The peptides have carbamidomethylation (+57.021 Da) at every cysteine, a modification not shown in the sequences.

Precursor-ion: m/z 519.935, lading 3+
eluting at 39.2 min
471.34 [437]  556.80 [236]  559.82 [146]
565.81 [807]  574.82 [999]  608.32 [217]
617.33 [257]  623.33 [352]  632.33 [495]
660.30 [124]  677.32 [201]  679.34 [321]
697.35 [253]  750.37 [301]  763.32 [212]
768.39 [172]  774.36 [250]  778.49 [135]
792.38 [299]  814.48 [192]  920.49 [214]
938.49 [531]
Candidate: FFDPLGLASDPVKK plus an aluminium ion in place of three protons (+23.958 Da), site not determined 90%
Protein match: Chlorophyll a-b binding protein CP29.2, chloroplastic (LHCB4.2, Q9XF88) | Location: 219-232 | Species: Arabidopsis thaliana | Precursor neutral mass: 1556.783 Da
Peak labels: 471.34 (y4), 697.35 (y6), 768.39 (y7), 938.49 (y9), 574.82 (y11^2), 632.33 (y12^2), 679.34 (y6-H2O), 750.37 (y7-H2O), 920.49 (y9-H2O), 565.81 (y11-H2O^2), 623.33 (y12-H2O^2)

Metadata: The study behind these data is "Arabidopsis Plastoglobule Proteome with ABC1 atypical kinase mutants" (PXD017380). Sample origin: Arabidopsis thaliana. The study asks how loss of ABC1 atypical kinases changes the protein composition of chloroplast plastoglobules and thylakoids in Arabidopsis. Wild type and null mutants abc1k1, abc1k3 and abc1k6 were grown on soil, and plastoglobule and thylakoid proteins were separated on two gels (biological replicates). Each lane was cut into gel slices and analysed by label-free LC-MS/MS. Proteolysis was carried out with trypsin. Instrument used: Q Exactive.